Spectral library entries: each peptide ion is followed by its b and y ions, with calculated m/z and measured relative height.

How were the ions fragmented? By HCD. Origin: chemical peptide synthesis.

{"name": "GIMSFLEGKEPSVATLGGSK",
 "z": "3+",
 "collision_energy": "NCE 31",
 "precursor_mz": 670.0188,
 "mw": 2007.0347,
 "mass_to_charge": [147.113, 171.113, 234.145, 291.166, 302.153, 317.182, 348.188, 389.185, 410.232, 458.759, 461.272, 523.280, 536.254, 562.320, 587.327, 595.300, 615.838, 633.357, 649.338, 680.359, 732.425, 736.901, 774.392, 778.380, 810.436, 819.457, 835.402, 853.952, 859.445, 916.510, 919.472, 1045.552, 1092.539, 1173.647, 1230.669, 1276.624, 1359.711],
 "height": [107, 422, 59, 91, 164, 21, 444, 122, 15, 447, 211, 17, 67, 405, 62, 32, 383, 698, 47, 402, 259, 610, 24, 48, 489, 232, 25, 878, 26, 999, 692, 282, 155, 36, 132, 45, 56],
 "annotation": ["y1", "b2", "y2", "y3", "b3", "y7²⁺", "y4", "b4", "y9²⁺", "y10²⁺", "y5", "y11²⁺", "b5", "y6", "y12²⁺", "b11²⁺", "y13²⁺", "y7", "b6", "y14²⁺", "y8", "y15²⁺", "b15²⁺", "b7", "y16²⁺", "y9", "b8", "y17²⁺", "b17²⁺", "y10", "y18²⁺", "y11", "b10", "y12", "y13", "b12", "y14"]}

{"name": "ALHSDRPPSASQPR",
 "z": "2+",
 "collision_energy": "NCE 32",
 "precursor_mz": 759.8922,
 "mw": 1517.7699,
 "mass_to_charge": [175.119, 272.172, 322.187, 498.273, 524.246, 624.310, 667.832, 680.347, 742.384, 839.437, 995.538, 1247.613],
 "height": [53, 87, 126, 999, 81, 59, 71, 253, 160, 516, 53, 184],
 "annotation": ["y1", "y2", "b3", "y9²⁺", "b5", "b12²⁺", "y12²⁺", "b6", "y7", "y8", "y9", "b12"]}

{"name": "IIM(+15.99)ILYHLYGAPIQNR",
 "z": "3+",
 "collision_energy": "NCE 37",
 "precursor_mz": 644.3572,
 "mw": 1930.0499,
 "mass_to_charge": [175.119, 227.175, 289.162, 314.182, 374.211, 417.220, 450.754, 487.295, 530.305, 584.815, 627.357, 666.346, 698.394, 722.888, 755.416, 779.430, 852.948, 918.479, 1031.563, 1168.622, 1331.686, 1444.770],
 "height": [88, 188, 21, 73, 318, 87, 17, 53, 75, 112, 453, 25, 102, 49, 502, 63, 56, 999, 546, 330, 190, 55],
 "annotation": ["y1", "b2", "y2", "y5²⁺", "b3", "y3", "b7²⁺", "b4", "y4", "y10²⁺", "y5", "y11²⁺", "y6", "y12²⁺", "y7", "y13²⁺", "y14²⁺", "y8", "y9", "y10", "y11", "y12"]}

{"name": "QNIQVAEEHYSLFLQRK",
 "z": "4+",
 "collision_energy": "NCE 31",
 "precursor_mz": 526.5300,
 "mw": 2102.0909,
 "mass_to_charge": [147.113, 216.140, 243.109, 272.682, 303.214, 346.216, 356.193, 397.893, 402.758, 431.272, 440.907, 446.274, 483.921, 484.251, 507.600, 525.254, 527.806, 540.623, 544.357, 583.320, 596.335, 650.302, 653.002, 660.857, 691.425, 725.378, 760.896, 804.509, 810.431, 874.460, 891.541, 1054.604, 1191.663],
 "height": [74, 12, 168, 124, 108, 195, 165, 90, 52, 516, 51, 73, 20, 142, 558, 18, 215, 239, 647, 43, 507, 19, 18, 387, 434, 486, 999, 114, 452, 110, 284, 174, 18],
 "annotation": ["y1", "y3²⁺", "b2", "y4²⁺", "y2", "y5²⁺", "b3", "y9³⁺", "y6²⁺", "y3", "y10³⁺", "y7²⁺", "y11³⁺", "b4", "y12³⁺", "b9²⁺", "y8²⁺", "y13³⁺", "y4", "b5", "y9²⁺", "b11²⁺", "b16³⁺", "y10²⁺", "y5", "y11²⁺", "y12²⁺", "y6", "y13²⁺", "y14²⁺", "y7", "y8", "y9"]}